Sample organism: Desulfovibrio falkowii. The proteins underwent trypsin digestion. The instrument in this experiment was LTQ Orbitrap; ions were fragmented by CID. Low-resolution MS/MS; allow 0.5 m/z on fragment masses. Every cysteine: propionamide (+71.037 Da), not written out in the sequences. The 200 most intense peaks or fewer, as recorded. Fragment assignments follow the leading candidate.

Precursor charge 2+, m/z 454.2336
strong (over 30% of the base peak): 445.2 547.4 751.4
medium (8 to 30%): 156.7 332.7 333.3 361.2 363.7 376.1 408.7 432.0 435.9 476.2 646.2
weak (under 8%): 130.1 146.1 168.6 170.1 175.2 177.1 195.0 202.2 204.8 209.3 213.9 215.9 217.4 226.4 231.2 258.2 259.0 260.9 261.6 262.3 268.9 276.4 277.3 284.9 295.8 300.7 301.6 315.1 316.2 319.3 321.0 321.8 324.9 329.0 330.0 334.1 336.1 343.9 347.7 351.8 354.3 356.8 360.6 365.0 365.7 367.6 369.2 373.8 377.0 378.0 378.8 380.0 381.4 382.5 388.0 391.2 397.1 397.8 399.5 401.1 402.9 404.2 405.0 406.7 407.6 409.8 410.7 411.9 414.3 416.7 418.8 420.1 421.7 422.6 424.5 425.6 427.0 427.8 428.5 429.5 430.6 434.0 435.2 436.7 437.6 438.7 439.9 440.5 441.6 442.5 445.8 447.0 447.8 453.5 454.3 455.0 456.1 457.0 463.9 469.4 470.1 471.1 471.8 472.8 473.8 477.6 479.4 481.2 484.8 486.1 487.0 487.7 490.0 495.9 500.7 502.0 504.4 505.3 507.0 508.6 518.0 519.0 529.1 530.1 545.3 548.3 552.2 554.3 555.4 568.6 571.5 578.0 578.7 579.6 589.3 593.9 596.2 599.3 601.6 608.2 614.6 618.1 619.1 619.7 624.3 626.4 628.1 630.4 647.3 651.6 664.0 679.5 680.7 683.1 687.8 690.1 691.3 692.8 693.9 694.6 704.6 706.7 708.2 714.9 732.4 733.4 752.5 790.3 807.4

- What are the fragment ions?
  175.2 → y1
262.3 → y2
361.2 → y3 or b4
376.1 → y7^2
432.0 → b5
445.2 → precursor-18^2
476.2 → y4
547.4 → y5
548.3 → y5 iso1
646.2 → b7
647.3 → b7 iso1
751.4 → y7
752.5 → y7 iso1

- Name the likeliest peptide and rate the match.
  GVGFADVSR
Assignment confidence: near certain

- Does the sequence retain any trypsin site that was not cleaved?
  No.

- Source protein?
  Nickel-dependent hydrogenase large subunit (Defa_13760, A0ABQ0E852), residues 462 to 470.

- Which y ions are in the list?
  y1, y2, y4, y5 and y7.